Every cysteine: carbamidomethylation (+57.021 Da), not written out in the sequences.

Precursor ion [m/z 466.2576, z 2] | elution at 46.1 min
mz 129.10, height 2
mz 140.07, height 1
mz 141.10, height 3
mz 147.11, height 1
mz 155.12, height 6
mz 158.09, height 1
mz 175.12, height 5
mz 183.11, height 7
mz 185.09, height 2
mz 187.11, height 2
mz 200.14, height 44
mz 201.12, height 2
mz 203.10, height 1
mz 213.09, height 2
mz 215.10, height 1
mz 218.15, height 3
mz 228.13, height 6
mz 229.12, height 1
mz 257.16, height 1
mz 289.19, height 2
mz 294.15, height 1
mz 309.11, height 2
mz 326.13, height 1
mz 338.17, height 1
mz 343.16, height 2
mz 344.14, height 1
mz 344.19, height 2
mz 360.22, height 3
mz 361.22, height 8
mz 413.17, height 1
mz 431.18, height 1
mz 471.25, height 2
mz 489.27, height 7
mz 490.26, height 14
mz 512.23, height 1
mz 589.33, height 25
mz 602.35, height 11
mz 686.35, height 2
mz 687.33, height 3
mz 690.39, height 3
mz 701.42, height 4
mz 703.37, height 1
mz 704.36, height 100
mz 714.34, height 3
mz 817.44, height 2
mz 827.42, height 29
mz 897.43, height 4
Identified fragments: y1 at 147.11, y2 at 218.15, y3 at 289.19, y4 at 360.22, y5 at 489.27, y6 at 602.35, y7 at 701.42, y1-18 at 129.10, y2-18 at 200.14, y2-17 at 201.12, y5-18 at 471.25, b2-18 at 213.09, a2 at 203.10
First choice: ETVLEAAAK - 0.90
PTMs: none
Theoretical neutral mass: 930.5022 Da
Error: -1.7 ppm
Explained intensity: 25%
Bonds covered: 7 of 8
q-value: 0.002
Neutral mass: 930.501 Da
Residues whose order the peaks leave open: E1-T2

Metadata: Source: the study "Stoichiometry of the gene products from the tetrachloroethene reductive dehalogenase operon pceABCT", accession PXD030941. Proteins were cut into peptides with trypsin. What were the spectra measured on? Orbitrap Exploris 480.